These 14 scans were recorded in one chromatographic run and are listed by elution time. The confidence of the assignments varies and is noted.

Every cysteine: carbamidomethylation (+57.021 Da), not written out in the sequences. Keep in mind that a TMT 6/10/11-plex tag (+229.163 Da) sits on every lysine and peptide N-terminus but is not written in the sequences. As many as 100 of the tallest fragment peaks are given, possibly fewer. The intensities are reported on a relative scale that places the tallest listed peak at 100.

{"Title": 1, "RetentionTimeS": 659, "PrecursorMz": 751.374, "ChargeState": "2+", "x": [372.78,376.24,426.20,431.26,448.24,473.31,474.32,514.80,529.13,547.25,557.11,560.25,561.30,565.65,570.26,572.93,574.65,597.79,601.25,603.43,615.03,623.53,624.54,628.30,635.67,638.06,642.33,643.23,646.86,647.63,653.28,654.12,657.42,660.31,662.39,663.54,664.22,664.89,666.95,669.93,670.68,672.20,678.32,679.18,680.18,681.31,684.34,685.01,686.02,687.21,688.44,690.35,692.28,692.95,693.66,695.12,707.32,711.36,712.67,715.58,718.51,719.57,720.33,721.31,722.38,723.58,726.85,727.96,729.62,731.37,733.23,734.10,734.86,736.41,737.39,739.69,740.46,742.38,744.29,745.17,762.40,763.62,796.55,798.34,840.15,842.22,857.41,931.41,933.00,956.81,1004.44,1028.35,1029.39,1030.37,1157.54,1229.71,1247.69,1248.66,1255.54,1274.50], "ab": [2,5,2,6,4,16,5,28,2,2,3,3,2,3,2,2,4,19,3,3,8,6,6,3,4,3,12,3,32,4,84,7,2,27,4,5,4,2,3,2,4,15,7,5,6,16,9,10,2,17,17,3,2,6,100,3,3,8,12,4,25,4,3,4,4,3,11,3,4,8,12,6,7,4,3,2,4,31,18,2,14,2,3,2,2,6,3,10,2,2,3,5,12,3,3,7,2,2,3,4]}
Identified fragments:
448.24  y4
547.25  y5
660.31  y6
1029.39  y9
473.31  b2
560.25  b3
842.22  b5
642.33  y6-H2O
931.41  y9-H3PO4
744.29  b5-H3PO4
857.41  b6-H3PO4
1229.71  b10-H3PO4
742.38  p-H2O^2
474.32  b2 M+1
745.17  b5-H3PO4 M+1
1030.37  y9 M+1
Sequences that fit:
- SRSS[Phospho]DIVSSVR (likely, 80%)
Measured neutral mass: 1500.733 Da

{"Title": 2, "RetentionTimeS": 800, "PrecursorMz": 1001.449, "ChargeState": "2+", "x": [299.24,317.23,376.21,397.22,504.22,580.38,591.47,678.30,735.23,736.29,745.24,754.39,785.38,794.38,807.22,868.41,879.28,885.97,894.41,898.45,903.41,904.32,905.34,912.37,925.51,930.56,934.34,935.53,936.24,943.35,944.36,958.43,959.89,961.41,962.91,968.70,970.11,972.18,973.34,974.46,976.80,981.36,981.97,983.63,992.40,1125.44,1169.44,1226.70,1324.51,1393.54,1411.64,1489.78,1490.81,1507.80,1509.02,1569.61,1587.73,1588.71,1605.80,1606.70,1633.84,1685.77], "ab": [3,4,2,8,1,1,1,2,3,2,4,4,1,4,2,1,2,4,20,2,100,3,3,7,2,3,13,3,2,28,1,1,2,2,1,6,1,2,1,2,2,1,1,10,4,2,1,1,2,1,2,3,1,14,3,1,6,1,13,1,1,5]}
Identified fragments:
376.21  y1
735.23  y5
1685.77  y13
317.23  b1
1587.73  y13-H3PO4
794.38  y13-H3PO4^2
397.22  b2-NH3
580.38  b4-H3PO4
905.34  b7-H3PO4
1169.44  b9-H3PO4
992.40  p-H2O^2
736.29  y5 M+1
Sequences that fit:
- SPPS[Phospho]TGS[Phospho]TYGSSQK (possible, 40%)
- SPPS[Phospho]TGST[Phospho]YGSSQK (unlikely, 15%)
- SPPST[Phospho]GS[Phospho]TYGSSQK (unlikely, 15%)
- SPPS[Phospho]T[Phospho]GSTYGSSQK (unlikely, 5%)
Measured neutral mass: 2000.883 Da

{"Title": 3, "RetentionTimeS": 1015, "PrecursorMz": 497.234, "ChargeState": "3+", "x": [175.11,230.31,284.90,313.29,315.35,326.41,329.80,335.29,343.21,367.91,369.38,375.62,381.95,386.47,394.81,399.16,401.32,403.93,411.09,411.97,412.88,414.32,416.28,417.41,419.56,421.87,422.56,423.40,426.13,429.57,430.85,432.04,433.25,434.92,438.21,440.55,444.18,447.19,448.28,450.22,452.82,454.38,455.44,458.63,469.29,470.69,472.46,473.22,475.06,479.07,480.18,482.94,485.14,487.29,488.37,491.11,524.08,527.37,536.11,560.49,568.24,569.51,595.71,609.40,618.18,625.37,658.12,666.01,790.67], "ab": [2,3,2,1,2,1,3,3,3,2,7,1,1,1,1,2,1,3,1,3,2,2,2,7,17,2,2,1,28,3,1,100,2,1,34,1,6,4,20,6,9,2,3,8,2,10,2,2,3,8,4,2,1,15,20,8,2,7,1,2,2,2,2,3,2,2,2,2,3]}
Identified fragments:
452.82  b5^2
488.37  y4-H3PO4
625.37  y5-H3PO4
447.19  y7-H3PO4^2
335.29  b4-H3PO4^2
609.40  b8-H3PO4^2
487.29  b6-H3PO4^2 or y7-H2O^2
Sequences that fit:
- RLS[Phospho]THS[Phospho]PFR (confident, 98%)
Calculated mass: 1488.6843 Da | Matched intensity: 14% | Backbone bonds with an ion: 1 of 8 | Measured neutral mass: 1488.680 Da

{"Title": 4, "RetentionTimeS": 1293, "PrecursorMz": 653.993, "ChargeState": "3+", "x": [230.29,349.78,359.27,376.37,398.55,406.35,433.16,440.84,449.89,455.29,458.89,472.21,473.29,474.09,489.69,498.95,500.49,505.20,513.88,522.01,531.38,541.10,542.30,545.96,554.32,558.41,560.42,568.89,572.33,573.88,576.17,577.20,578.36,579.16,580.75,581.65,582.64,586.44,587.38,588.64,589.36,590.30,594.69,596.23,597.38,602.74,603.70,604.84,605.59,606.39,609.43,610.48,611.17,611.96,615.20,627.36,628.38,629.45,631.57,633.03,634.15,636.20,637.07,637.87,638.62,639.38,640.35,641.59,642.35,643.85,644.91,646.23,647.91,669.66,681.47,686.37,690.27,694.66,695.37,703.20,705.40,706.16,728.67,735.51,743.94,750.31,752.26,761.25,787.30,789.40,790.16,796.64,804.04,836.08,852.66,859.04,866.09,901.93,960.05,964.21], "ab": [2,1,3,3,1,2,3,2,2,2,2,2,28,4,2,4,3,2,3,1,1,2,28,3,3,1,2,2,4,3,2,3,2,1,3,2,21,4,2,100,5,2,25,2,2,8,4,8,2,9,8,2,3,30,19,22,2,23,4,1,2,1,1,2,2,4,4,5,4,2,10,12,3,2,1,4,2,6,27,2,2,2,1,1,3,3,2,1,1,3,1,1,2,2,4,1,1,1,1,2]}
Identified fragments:
376.37  y1
498.95  y6^2
582.64  b8^2
449.89  y6-H3PO4^2
513.88  y7-H3PO4^2
639.38  b4-H3PO4
743.94  b11-H3PO4^2
473.29  y2 or b2
542.30  b3-H3PO4 or y3-H3PO4
611.96  b9-H3PO4^2 or y9-H3PO4^2
695.37  b10-H3PO4^2 or y10-H3PO4^2
Sequences that fit:
- ENS[Phospho]PVQSIRS[Phospho]PK (likely, 65%)
- ENSPVQS[Phospho]IRS[Phospho]PK (unlikely, 25%)
- ENS[Phospho]PVQS[Phospho]IRSPK (unlikely, 10%)
Measured neutral mass: 1958.957 Da

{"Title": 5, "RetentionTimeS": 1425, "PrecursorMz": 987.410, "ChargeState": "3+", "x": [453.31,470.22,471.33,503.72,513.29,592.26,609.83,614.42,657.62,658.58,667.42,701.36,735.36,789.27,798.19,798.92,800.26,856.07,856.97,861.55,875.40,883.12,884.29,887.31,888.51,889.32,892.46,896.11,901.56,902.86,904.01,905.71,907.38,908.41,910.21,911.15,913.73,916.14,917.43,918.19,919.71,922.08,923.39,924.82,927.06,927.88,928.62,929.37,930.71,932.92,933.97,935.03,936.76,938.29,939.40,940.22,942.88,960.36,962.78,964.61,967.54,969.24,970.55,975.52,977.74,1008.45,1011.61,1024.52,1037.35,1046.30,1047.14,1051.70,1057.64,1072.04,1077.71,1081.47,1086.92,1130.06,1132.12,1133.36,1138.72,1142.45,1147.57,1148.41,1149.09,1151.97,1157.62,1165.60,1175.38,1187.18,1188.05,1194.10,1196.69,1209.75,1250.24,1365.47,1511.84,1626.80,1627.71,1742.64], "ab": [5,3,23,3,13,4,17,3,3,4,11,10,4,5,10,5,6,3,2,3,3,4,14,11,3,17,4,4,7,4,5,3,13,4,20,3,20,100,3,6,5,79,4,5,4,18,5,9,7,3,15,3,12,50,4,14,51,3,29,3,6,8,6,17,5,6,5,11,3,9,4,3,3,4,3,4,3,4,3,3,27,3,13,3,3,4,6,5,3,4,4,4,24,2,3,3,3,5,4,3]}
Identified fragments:
513.29  y5
614.42  y6
701.36  y7
1024.52  y10
609.83  y12^2
667.42  y13^2
856.07  y16^2
884.29  y17^2
927.88  y18^2
1196.69  y23^2
1365.47  b11
1742.64  b14
1037.35  b17^2
929.37  b25^3
1147.57  y23-H3PO4^2
471.33  b3-H3PO4
735.36  b5-H3PO4
1008.45  b8-H3PO4
798.19  y23^3 or y15^2
887.31  y9 or y25^3
969.24  b16^2 or y19-NH3^2
Sequences that fit:
- ATS[Phospho]PS[Phospho]SSVSGDFDDGHHSVSTPGPSR (unlikely, 25%)
- ATS[Phospho]PSSS[Phospho]VSGDFDDGHHSVSTPGPSR (unlikely, 25%)
- ATS[Phospho]PSS[Phospho]SVSGDFDDGHHSVSTPGPSR (unlikely, 20%)
- ATS[Phospho]PSSSVS[Phospho]GDFDDGHHSVSTPGPSR (unlikely, 10%)
Measured neutral mass: 2959.208 Da

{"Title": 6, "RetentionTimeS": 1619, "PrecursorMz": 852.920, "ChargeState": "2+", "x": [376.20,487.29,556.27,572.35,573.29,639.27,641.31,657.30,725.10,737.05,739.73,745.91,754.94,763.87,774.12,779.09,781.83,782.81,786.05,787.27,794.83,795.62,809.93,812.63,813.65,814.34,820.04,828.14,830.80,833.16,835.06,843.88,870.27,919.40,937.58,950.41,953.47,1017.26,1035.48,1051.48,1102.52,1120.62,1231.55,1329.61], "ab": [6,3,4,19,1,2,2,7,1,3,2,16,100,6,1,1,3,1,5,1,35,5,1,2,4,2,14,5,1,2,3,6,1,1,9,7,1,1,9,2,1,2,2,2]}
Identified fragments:
376.20  y1
572.35  y3
950.41  y6
1051.48  y7
487.29  b3
1329.61  b10
641.31  y4-H3PO4
953.47  y7-H3PO4
556.27  b4-H3PO4
657.30  b5-H3PO4
1035.48  b8-H3PO4
1231.55  b10-H3PO4
843.88  p-H2O^2
573.29  y3 M+1
Sequences that fit:
- GSIS[Phospho]TPNS[Phospho]PVK (probable, 90%)
Calculated mass: 1703.8302 Da | Matched intensity: 23% | Backbone bonds with an ion: 5 of 10 | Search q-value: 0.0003 | Measured neutral mass: 1703.825 Da

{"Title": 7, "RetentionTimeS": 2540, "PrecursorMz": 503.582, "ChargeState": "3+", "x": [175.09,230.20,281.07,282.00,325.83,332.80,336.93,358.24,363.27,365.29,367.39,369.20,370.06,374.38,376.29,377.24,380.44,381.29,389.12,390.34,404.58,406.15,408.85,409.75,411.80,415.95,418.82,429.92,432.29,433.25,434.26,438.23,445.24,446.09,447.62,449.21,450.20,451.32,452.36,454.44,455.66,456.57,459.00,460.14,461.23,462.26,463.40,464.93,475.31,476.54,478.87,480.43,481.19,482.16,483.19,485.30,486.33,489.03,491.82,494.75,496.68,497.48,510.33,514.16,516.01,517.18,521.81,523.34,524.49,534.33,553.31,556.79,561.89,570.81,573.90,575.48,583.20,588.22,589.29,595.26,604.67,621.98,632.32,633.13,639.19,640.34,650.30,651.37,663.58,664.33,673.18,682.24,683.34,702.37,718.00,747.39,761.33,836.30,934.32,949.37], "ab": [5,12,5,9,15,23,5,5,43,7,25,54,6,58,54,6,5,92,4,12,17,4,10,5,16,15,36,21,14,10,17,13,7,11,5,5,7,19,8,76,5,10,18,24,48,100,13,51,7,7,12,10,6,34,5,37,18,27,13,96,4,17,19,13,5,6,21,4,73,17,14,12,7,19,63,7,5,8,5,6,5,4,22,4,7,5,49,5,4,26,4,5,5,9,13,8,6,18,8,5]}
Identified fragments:
175.09  y1
363.27  y3
462.26  y4
575.48  y5
632.32  y6
365.29  y7^2
450.20  b2
934.32  b6
524.49  b7^2
573.90  b8^2
432.29  b2-H2O
595.26  b3-H2O
682.24  b4-H3PO4
390.34  b5-H3PO4^2
418.82  b6-H3PO4^2
475.31  b7-H3PO4^2
463.40  y4 M+1
633.13  y6 M+1
Sequences that fit:
- GYYS[Phospho]PGIVSTR (probable, 90%)
Calculated mass: 1507.7275 Da | Matched intensity: 23% | Backbone bonds with an ion: 7 of 10 | Measured neutral mass: 1507.724 Da

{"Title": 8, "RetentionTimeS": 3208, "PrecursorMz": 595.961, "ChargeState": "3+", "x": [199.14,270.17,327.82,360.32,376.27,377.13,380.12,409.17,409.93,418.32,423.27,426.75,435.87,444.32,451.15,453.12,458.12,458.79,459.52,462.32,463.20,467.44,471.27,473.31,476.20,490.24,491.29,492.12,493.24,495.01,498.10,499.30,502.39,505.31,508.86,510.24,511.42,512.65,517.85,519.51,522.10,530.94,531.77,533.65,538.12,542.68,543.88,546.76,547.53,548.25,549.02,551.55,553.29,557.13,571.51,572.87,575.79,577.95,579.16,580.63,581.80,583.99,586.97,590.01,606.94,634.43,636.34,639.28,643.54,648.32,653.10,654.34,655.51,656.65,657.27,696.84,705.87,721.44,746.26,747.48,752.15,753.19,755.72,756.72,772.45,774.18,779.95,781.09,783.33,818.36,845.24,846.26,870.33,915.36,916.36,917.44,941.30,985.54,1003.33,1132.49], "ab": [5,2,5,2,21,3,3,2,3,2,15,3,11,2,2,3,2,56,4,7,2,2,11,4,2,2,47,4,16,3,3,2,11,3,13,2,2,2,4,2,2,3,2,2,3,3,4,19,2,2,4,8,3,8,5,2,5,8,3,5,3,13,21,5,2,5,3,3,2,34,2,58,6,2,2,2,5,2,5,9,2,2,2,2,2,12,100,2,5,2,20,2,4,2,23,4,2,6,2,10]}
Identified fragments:
376.27  y1
491.29  y2
654.34  y3
783.33  y4
870.33  y5
435.87  y5^2
471.27  y6^2
746.26  b4
845.24  b5
423.27  b5^2
916.36  b6
458.79  b6^2
502.39  b7^2
1132.49  b8
473.31  y2-H2O
636.34  y3-H2O
747.48  b5-H3PO4
818.36  b6-H3PO4
493.24  b7-H2O^2
517.85  b8-H3PO4^2
648.32  b9^2 or b4-H3PO4
377.13  y1 M+1
492.12  y2 M+1
655.51  y3 M+1
846.26  b5 M+1
917.44  b6 M+1
Sequences that fit:
- SYS[Phospho]VVASEYDK (possible, 60%)
- S[Phospho]YSVVASEYDK (possible, 40%)
Measured neutral mass: 1784.861 Da

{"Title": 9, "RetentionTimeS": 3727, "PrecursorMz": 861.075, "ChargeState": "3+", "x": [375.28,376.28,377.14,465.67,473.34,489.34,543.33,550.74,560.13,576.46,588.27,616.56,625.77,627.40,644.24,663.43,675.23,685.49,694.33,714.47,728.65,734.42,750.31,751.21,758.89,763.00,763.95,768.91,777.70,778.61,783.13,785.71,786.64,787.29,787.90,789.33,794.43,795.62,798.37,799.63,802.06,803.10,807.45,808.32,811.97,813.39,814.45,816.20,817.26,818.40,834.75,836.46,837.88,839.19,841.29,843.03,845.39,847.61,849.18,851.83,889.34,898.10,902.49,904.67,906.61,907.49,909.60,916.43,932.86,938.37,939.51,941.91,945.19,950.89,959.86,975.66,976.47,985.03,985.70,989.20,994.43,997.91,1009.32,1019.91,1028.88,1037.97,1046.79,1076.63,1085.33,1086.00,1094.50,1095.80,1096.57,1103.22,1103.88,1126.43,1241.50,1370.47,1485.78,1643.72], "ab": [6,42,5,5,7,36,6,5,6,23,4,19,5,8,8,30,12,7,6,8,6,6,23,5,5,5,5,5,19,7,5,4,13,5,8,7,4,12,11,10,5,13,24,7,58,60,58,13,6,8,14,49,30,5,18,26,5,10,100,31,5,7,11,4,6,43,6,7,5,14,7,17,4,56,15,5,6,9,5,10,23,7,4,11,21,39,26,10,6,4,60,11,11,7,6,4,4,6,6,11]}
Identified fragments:
376.28  y1
489.34  y2
576.46  y3
663.43  y4
750.31  y5
1096.57  y9
1019.91  y17^2
1076.63  y18^2
543.33  b3
1126.43  b8
1241.50  b9
786.64  b12^2
1643.72  b13
916.43  b15^2
959.86  b16^2
1046.79  b18^2
798.37  b6-H2O
694.33  b11-H3PO4^2
813.39  b13-H2O^2
907.49  b15-H2O^2
950.89  b16-H2O^2
994.43  b17-H2O^2
997.91  b18-H3PO4^2
1037.97  b18-H2O^2
1094.50  b19-H2O^2
377.14  y1 M+1
751.21  y5 M+1
Sequences that fit:
- VTLTGDT[Phospho]EDEDSASTSSSLK (likely, 80%)
- VTLT[Phospho]GDTEDEDSASTSSSLK (unlikely, 15%)
Measured neutral mass: 2580.203 Da

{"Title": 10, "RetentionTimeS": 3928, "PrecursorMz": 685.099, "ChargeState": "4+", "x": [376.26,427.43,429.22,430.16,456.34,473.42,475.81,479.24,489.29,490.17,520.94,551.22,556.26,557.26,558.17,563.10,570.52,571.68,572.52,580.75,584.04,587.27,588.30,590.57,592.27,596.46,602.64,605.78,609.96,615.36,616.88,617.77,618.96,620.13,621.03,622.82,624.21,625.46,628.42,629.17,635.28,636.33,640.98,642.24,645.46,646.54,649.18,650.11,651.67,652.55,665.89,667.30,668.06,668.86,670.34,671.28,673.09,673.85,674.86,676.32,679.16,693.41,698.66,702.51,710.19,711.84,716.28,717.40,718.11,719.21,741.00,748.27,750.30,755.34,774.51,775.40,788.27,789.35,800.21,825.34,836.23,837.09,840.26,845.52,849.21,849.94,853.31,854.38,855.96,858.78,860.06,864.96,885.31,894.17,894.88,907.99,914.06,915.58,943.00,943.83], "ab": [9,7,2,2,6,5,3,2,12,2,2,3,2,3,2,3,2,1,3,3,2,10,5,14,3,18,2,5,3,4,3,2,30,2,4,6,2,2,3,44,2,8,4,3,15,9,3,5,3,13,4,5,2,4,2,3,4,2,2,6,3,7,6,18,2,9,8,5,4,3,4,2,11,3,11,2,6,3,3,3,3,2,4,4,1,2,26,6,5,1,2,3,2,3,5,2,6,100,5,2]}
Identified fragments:
376.26  y1
489.29  y2
645.46  y4
774.51  y5
618.96  y9^2
629.17  y15^3
587.27  b3
716.28  b4
853.31  b5
864.96  b14-H3PO4^2
702.51  y10^2 or b11-H3PO4^2
490.17  y2 M+1
775.40  y5 M+1
854.38  b5 M+1
Sequences that fit:
- EVEEHPPLSSS[Phospho]PVEHEGVLK (likely, 65%)
- EVEEHPPLS[Phospho]SSPVEHEGVLK (unlikely, 15%)
- EVEEHPPLSS[Phospho]SPVEHEGVLK (unlikely, 15%)
Measured neutral mass: 2736.367 Da

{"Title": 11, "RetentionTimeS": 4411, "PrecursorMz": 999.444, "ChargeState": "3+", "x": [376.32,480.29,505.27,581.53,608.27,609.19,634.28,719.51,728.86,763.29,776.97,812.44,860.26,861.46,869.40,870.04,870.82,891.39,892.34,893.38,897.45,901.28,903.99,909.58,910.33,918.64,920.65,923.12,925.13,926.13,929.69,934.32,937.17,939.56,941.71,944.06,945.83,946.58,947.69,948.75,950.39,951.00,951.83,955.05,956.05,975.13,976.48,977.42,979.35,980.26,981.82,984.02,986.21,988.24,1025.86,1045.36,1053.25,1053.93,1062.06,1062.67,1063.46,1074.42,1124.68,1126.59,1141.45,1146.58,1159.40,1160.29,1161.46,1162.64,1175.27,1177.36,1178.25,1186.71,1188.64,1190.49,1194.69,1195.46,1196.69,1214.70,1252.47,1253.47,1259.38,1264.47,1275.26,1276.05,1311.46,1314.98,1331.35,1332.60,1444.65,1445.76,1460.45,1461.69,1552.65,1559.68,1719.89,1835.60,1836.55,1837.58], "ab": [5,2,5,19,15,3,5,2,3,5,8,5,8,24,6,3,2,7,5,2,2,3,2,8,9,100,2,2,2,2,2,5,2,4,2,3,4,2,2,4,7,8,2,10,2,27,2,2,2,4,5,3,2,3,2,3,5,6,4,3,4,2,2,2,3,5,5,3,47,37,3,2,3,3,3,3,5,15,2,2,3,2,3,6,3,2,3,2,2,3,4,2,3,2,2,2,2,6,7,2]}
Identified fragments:
376.32  y1
505.27  y2
634.28  y3
1552.65  y10
776.97  y10^2
812.44  y11^2
1835.60  y13
918.64  y13^2
1195.46  y18^2
480.29  b2
608.27  b3
891.39  b5
1161.46  b8
581.53  b8^2
1444.65  b11
861.46  b13^2
1177.36  y8-H3PO4
869.40  y13-H3PO4^2
910.33  y13-NH3^2
609.19  b3 M+1
1162.64  b8 M+1
1445.76  b11 M+1
1836.55  y13 M+1
Sequences that fit:
- SYQPWGNVPDANYT[Phospho]SDEEEEK (possible, 50%)
- SYQPWGNVPDANYTS[Phospho]DEEEEK (unlikely, 30%)
- SYQPWGNVPDANY[Phospho]TSDEEEEK (unlikely, 20%)
Measured neutral mass: 2995.310 Da

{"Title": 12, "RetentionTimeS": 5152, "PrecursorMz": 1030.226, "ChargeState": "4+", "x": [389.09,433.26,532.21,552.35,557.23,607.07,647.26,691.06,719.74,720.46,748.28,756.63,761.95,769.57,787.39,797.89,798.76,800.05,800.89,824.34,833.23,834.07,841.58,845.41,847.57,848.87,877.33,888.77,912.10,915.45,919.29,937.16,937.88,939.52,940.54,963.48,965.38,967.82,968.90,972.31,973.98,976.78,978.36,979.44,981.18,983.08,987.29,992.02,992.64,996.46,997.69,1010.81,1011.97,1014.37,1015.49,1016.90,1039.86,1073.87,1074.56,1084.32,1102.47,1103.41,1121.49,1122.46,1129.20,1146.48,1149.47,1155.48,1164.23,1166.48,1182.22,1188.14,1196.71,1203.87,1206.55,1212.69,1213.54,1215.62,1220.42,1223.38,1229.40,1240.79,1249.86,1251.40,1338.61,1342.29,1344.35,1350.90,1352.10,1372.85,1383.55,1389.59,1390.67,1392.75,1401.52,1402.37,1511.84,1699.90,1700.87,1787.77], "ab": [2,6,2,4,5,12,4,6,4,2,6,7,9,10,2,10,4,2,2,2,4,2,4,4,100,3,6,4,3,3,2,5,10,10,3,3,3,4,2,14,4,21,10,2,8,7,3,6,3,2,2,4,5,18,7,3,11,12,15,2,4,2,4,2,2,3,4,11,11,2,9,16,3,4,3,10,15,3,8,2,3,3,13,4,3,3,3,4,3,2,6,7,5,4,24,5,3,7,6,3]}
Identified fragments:
433.26  y3
532.21  y4
647.26  y5
748.28  y6
877.33  y7
978.36  y8
1251.40  y10
1338.61  y11
761.95  y13^2
787.39  b3
1212.69  b8
607.07  b8^2
797.89  b12^2
847.57  b13^2
939.52  b15^2
1039.86  b17^2
1146.48  y9-H2O
972.31  y17-H3PO4^2
1155.48  y20-H2O^2
1074.56  b18-H3PO4^2
1249.86  b21-H3PO4^2
769.57  b11^2 or b3-H2O
979.44  y8 M+1
Sequences that fit:
- EAKPGAAEPEVGVPSSLS[Phospho]PSS[Phospho]PSSSWTETDVEER (likely, 65%)
- EAKPGAAEPEVGVPSS[Phospho]LSPSS[Phospho]PSSSWTETDVEER (unlikely, 10%)
- EAKPGAAEPEVGVPSSLS[Phospho]PS[Phospho]SPSSSWTETDVEER (unlikely, 5%)
Measured neutral mass: 4116.875 Da

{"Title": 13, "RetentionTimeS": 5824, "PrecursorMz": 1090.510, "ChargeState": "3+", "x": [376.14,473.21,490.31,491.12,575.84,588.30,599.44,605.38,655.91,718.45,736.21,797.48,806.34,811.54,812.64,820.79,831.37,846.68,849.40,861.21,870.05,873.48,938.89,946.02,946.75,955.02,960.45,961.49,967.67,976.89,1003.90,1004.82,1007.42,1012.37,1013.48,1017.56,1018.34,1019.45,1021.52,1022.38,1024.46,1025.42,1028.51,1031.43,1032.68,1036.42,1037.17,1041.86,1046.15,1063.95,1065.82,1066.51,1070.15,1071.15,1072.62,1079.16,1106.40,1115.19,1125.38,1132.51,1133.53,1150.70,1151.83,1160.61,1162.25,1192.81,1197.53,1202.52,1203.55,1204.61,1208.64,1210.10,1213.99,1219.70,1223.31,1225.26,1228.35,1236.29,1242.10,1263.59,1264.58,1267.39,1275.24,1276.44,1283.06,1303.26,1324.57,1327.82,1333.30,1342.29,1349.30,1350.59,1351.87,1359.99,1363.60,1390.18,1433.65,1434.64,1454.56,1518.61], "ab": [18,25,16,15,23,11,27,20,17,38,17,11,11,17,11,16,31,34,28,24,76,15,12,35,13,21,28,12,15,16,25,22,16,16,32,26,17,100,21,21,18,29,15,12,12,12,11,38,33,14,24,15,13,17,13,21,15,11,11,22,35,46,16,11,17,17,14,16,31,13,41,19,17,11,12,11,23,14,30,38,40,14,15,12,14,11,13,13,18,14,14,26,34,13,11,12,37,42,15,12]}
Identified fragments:
376.14  y1
490.31  y2
605.38  y3
718.45  y4
831.37  y5
960.45  y6
1017.56  y7
1132.51  y8
1203.55  y9
870.05  y14^2
1003.90  y16^2
1125.38  y18^2
1160.61  y19^2
1349.30  y22^2
736.21  b5
849.40  b6
1021.52  b8
1263.59  b10
1350.59  b11
1333.30  b23^2
473.21  y2-NH3
955.02  y16-H3PO4^2
1133.53  b9-NH3
1433.65  b12-H3PO4
1106.40  b20-H3PO4^2
961.49  y6 M+1
1204.61  y9 M+1
Sequences that fit:
- TGNAYLTAELST[Phospho]PDGS[Phospho]VADGEILDNK (probable, 85%)
- TGNAYLTAELS[Phospho]TPDGS[Phospho]VADGEILDNK (unlikely, 10%)
Calculated mass: 3268.5195 Da | Matched intensity: 32% | Backbone bonds with an ion: 17 of 25 | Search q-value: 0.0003 | Measured neutral mass: 3268.508 Da

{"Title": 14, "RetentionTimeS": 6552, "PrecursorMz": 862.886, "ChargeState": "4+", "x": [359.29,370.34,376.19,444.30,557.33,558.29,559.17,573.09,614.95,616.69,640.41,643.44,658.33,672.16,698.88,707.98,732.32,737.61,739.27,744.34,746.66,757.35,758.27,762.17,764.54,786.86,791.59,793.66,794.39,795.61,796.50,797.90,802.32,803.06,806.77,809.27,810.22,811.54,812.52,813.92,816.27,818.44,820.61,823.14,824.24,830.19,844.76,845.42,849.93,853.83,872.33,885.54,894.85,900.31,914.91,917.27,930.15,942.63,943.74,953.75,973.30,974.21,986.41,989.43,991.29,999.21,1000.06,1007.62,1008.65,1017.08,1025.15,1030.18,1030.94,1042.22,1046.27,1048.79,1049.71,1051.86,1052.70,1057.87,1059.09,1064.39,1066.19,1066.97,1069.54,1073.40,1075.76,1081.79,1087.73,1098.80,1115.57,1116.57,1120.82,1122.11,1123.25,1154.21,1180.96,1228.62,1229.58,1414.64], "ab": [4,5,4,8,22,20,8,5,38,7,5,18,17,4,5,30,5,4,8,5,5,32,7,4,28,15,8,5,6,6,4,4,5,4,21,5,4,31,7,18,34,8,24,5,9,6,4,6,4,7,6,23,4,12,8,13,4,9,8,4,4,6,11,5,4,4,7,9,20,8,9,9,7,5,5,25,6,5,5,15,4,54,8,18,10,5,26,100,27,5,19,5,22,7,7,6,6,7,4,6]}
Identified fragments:
830.19  y7
444.30  b2
557.33  b3
658.33  b4
757.35  b5
872.33  b6
1115.57  b8
1228.62  b9
614.95  b9^2
643.44  b10^2
1414.64  b11
707.98  b11^2
764.54  b12^2
885.54  b14^2
942.63  b15^2
1064.39  b17^2
732.32  y7-H3PO4
640.41  b4-H2O
758.27  b5 M+1
1116.57  b8 M+1
1229.58  b9 M+1
Sequences that fit:
- TIITVDQDLGELELNDESSDSDEEMT[Phospho]AVA (unlikely, 25%)
- TIITVDQDLGELELNDESSDS[Phospho]DEEMTAVA (unlikely, 25%)
- TIITVDQDLGELELNDESS[Phospho]DSDEEMTAVA (unlikely, 20%)
- TIITVDQDLGELELNDES[Phospho]SDSDEEMTAVA (unlikely, 20%)
Measured neutral mass: 3447.515 Da

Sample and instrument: Species: Homo sapiens. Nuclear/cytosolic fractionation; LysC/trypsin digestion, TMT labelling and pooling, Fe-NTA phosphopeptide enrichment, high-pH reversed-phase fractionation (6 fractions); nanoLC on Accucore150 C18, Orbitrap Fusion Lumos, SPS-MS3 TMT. Recorded for this sample: strain: HEK293T; material: cells; extract: phosphopeptide enrichment (Fe-NTA); fraction: 4. Proteins were subjected to digestion with trypsin. The mass spectrometer used was Orbitrap Fusion Lumos, with CID as the fragmentation method. The fragment scans are low resolution (about ±0.5 m/z).